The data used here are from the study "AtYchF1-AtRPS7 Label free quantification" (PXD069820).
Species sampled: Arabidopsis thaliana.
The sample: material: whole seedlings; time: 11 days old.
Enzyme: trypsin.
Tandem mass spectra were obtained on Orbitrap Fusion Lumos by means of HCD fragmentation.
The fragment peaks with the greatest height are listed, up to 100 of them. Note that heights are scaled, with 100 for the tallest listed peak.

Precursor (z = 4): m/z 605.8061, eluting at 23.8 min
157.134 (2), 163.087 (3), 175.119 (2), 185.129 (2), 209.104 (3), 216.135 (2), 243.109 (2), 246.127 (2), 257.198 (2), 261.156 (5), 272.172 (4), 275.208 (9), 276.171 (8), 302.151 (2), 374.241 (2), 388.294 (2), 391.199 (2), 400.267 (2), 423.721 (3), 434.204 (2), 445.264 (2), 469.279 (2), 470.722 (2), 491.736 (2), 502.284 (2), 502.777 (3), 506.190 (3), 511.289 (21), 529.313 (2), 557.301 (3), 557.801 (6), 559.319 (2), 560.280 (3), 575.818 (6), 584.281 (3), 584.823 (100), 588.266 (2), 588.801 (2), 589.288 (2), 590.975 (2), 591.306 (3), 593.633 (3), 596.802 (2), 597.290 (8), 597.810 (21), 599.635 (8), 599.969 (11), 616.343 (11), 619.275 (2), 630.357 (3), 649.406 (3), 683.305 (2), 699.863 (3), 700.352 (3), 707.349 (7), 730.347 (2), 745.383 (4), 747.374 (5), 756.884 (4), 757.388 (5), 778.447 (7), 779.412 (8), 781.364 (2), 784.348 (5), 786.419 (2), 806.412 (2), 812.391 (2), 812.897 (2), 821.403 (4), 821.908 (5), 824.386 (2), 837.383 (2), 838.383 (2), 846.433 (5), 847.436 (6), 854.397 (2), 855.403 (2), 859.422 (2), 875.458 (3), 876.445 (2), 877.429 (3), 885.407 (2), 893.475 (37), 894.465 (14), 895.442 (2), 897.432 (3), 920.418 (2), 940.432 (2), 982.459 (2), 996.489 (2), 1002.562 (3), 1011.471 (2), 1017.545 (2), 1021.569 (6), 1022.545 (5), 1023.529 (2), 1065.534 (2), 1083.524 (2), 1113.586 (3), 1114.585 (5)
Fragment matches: y2 at 261.156, y3 at 374.241, y5 at 559.319, y6 at 616.343, y7 at 779.412, b2 at 216.135, b13^2 at 699.863, b14^2 at 756.884, b15^2 at 821.403, b5-17 at 511.289, b15-17^2 at 812.897, b14^2 iso1 at 757.388, b15^2 iso1 at 821.908
Possible identities: {"SKAQLGATLNHYNNEYGNAINK": 0.90}
PTMs: none; Precursor mass error: +3.0 ppm; Share of listed intensity explained: 15%; Bond coverage: 8 of 21; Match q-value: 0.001